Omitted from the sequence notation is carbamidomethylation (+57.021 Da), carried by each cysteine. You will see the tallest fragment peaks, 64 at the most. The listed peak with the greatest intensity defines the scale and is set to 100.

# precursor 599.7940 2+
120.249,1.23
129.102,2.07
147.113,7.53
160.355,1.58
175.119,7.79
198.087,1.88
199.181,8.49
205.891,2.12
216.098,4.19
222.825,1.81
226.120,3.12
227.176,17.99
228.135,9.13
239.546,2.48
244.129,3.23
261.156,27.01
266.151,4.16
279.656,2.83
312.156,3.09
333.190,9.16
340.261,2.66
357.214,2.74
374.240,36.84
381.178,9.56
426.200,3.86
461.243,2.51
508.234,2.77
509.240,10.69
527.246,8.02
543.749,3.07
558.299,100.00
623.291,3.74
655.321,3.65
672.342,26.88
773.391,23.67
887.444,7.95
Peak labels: 175.119 y1 +R, 333.190 y3 +SA, 461.243 y4 +Q, 558.299 y5 +P, 279.656 y5++, 672.342 y6 +N, 773.391 y7 +T, 887.444 y8 +N, 312.156 b3 +(pyro)-QSL, 426.200 b4 +N, 527.246 b5 +T, 655.321 y6-NH3, 509.240 b5-H2O, 198.087 NT-H2O internal, 216.098 NT internal, 226.120 PQ internal, 228.135 LN internal
Putative peptide: (pyro)-QSLNTNPQSAR
Conf.: almost certain
Mods: cyclisation to pyroglutamate on the N-terminus; Theoretical neutral mass: 1197.5738 Da; Mass error: -0.3 ppm; Matched intensity: 62%; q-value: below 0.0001; Species: Trichoplusia ni; Observed mass: 1197.573 Da; Order not shown by the fragments: Q1-L3, S9-A10

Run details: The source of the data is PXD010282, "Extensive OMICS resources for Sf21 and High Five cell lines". The study covers Spodoptera frugiperda and Trichoplusia ni. Recorded for this sample: strain: High Five; material: cells; extract: tryptic peptides, high pH reversed-phase prefractionated; method: MaxQuant Andromeda peak list, HCD FTMS. Enzyme used for proteolysis: trypsin. Fragments with a clear isotope pattern were recalculated as singly charged ions.